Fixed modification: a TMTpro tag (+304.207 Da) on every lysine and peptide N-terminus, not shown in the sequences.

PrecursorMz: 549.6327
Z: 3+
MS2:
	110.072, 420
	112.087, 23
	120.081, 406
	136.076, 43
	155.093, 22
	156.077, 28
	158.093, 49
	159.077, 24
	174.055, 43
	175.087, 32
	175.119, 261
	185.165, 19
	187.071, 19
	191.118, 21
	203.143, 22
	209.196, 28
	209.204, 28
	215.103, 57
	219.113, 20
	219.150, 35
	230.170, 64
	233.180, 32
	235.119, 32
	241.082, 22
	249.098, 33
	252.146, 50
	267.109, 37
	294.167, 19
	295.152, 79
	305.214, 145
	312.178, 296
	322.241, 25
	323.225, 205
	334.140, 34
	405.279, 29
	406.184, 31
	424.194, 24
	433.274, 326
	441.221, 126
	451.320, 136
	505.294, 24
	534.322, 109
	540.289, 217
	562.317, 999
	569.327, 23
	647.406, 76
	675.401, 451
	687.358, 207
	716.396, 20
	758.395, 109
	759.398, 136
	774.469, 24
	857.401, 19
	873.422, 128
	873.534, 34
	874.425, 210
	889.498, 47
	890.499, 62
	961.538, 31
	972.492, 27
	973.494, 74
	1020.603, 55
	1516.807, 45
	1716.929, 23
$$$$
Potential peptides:
* QELVDAFVEHR (confidence 99%)
Calculated monoisotopic mass: 1645.8749 Da | Error: +0.9 ppm | Explained intensity: 75% | Cleavages seen: 10 of 10 | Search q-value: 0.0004 | Protein: Clustered mitochondria protein homolog (CLUH, O75153) | Taxon: Homo sapiens | Precursor neutral mass: 1645.876 Da | Order not fixed by the main ion series: none
Assigned peaks: b2 at 562.317, b3 at 675.401, Imm-H at 110.072, Imm-F at 120.081, b1 at 433.274, y2 at 312.178, y1 at 175.119, y4 at 540.289, y5 at 687.358, cleaved tag at 305.214, y7 at 873.422, y3 at 441.221, a2 at 534.322, y6 at 758.395, y2-NH3 at 295.152, a3 at 647.406, int. VD at 215.103, y1-NH3 at 158.093, b5 at 889.498, int. EH at 267.109, int. DAF at 334.140, int. EH-H2O at 249.098, a1 at 405.279, y8 at 972.492, int. DA-CO at 159.077, b4 at 774.469, y3-NH3 at 424.194, Imm-R-NH3 at 112.087, int. AF-CO at 191.118, int. AF at 219.113, int. DA at 187.071, y2-H2O at 294.167

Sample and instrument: The sample was prepared from Homo sapiens. Digestion protease: trypsin. Instrument for these spectra: Q Exactive HF-X. Charge deconvolution was applied to those fragments whose charge was readable.